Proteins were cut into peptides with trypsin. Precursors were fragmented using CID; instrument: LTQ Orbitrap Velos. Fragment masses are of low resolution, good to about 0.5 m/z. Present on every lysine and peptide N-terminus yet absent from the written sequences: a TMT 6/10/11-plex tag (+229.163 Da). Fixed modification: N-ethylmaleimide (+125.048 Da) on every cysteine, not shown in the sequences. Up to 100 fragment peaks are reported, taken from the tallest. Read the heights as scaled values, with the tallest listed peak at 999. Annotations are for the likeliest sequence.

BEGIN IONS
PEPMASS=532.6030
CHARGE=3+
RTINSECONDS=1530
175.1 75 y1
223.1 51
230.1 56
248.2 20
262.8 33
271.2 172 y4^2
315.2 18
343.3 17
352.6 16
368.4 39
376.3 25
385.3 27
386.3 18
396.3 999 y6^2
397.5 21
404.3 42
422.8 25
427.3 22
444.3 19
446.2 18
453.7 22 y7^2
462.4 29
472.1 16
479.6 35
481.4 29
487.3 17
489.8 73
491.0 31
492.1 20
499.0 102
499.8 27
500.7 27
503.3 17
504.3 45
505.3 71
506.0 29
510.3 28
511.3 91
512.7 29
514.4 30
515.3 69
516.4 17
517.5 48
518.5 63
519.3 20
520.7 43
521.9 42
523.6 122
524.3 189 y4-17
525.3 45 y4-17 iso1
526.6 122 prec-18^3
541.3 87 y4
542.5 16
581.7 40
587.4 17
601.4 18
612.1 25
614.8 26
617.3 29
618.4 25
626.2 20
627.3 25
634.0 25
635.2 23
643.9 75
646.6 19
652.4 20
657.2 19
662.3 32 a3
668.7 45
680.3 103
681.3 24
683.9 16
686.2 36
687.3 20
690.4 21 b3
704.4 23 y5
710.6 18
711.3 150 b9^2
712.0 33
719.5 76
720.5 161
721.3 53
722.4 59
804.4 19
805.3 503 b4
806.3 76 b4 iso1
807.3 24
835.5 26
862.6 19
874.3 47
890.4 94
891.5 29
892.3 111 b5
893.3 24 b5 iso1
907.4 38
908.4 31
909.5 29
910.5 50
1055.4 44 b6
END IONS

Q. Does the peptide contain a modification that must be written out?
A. Modifications to report: none.

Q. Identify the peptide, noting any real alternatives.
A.
1. MTCDSYPIRR - very high, 99%

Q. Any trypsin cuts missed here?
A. After R9; 1 in total.

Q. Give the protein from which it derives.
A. Zinc finger CCCH-type antiviral protein 1 (Zc3hav1, Q3UPF5), residues 669 to 678.